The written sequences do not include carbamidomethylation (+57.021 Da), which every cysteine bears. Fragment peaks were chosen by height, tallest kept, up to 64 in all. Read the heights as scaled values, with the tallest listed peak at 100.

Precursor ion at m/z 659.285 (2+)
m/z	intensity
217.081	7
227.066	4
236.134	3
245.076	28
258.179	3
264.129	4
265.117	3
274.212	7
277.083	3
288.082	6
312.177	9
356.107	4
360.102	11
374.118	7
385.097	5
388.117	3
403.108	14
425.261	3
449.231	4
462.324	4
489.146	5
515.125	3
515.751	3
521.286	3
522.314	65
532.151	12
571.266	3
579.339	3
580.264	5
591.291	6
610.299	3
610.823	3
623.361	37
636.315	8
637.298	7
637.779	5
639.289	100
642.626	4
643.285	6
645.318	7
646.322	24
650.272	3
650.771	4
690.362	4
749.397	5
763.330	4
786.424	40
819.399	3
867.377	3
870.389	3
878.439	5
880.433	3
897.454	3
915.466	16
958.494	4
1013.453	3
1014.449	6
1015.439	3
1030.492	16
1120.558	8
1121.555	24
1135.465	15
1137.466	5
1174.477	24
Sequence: (+43.01)-DEDEYTPLHR [99%]
Modified residues: carbamylation on the N-terminus | Molecular formula: C55H80N16O22 | Calculated monoisotopic mass: 1316.5633 Da | Share of listed intensity explained: 39% | Source protein: Ankyrin repeat domain-containing protein 49 (ANKRD49, Q8WVL7) | Residues: 105-114 | Neutral mass: 1316.555 Da | Order taken from the database: D1-E2, H9-R10
Assignments:
- 288.082: b2
- 312.177: y2
- 356.107: EDE-H2O internal
- 374.118: EDE internal
- 385.097: b3-H2O
- 403.108: b3
- 425.261: y3
- 449.231: y7-H2O^2+
- 515.751: y8^2+
- 522.314: y4
- 532.151: b4
- 571.266: y9-H2O^2+
- 623.361: y5
- 650.771: prec-NH3^2+
- 786.424: y6
- 897.454: y7-H2O
- 915.466: y7
- 1030.492: y8

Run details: The sample comes from Homo sapiens. Conditions of this sample: strain: BT-474; material: cultured breast cancer cells; extract: full proteome, hydrophilic strong anion exchange fractionation; fraction: 23. Peptides were produced with trypsin as the protease. Acquired with HCD fragmentation.